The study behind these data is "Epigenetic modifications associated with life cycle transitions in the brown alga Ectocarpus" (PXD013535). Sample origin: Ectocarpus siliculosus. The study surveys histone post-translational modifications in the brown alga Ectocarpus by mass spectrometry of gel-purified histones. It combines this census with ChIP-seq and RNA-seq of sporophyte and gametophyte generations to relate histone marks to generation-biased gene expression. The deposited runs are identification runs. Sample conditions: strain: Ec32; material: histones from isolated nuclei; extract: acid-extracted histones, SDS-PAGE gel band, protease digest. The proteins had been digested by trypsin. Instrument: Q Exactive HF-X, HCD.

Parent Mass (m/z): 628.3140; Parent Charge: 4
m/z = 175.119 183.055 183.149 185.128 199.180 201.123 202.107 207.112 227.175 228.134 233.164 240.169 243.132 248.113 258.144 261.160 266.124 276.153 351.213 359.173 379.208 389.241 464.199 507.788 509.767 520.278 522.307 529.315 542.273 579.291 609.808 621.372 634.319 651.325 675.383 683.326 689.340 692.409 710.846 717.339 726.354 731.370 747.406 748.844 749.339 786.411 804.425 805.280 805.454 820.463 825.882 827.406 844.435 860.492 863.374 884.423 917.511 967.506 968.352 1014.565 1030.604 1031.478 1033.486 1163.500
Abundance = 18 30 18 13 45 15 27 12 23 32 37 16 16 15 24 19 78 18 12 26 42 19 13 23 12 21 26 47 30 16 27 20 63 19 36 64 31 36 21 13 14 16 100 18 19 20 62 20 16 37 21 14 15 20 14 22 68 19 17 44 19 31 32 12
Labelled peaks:
int. IL-CO: 199.180
int. IL: 227.175
int. LN: 228.134
int. LE: 243.132
b3-H2O+: 248.113
y2-H2O+: 258.144
b3+: 266.124
y2+: 276.153
a4+: 351.213
int. LNM: 359.173
b4+: 379.208
y3+: 389.241
int. KGM[Oxidation]M: 464.199
y9++: 507.788
y4+: 520.278
b5+: 542.273
b11++: 609.808
y5+: 634.319
b12++: 683.326
b6+: 689.340
y6+: 747.406
b13++: 748.844
b15++: 825.882
y7+: 860.492
y8+: 917.511
y9+: 1014.565
b9+: 1033.486
Putative peptide: GAHIYFC[Propionamide]GLKGM[Oxidation]MPGILNMLEK
Chance of being right: 0.70
Close rivals: none found
Neutral mass: 2509.227 Da